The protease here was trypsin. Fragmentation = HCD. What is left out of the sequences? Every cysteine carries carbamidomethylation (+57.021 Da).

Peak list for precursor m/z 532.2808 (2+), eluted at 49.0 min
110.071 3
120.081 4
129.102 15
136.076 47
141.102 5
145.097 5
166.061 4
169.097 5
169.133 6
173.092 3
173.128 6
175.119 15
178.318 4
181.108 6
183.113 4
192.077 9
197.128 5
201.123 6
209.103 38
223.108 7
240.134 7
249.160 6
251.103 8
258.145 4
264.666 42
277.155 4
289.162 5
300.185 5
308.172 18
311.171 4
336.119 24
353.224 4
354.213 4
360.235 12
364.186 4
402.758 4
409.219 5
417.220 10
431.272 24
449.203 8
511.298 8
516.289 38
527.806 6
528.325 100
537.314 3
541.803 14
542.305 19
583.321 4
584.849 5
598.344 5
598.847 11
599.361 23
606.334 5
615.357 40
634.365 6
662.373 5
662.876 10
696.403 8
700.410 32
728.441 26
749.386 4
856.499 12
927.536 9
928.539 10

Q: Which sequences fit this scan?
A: DGYLVVQGGR
Est. probability: 0.99

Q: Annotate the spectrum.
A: Y immonium (136.076) | y6 (615.357) | y5 (516.289) | y7 (728.441) | b3 (336.119) | y1 (175.119) | y4 (417.220) | b4 (449.203) | y3 (289.162)
Probably co-isolated: AHVTKPVVSYIAGVTAPAGKR, charge 4, m/z 531.31; its peaks: b2 (209.103) | b3 (308.172) | y3 (360.235) | b4 (409.219) | y4 (431.272) | y5 (528.325) | b5 (537.314) | y6 (599.361) | b6 (634.365) | y7 (700.410) | y9 (856.499) | y10 (927.536)